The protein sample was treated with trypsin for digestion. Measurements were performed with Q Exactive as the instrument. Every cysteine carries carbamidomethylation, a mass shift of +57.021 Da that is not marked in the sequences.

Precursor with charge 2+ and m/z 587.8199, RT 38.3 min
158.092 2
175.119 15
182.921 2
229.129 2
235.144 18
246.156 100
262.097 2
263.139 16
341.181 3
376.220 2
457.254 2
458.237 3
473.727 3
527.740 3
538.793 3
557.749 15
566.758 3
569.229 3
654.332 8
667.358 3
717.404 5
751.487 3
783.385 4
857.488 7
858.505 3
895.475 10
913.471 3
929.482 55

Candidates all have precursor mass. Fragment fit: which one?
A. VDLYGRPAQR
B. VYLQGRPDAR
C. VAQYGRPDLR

VYLQGRPDAR (B). Ion types: b and y; matched: 1 for A, 7 for B and 1 for C.

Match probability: 0.99
Fragment ions: 246.156 is y2, 929.482 is b8, 235.144 is a2, 263.139 is b2, 175.119 is y1, 895.475 is y8-NH3, 654.332 is y6-NH3, 717.404 is b6, 458.237 is y4, 376.220 is b3, 229.129 is y2-NH3, 158.092 is y1-NH3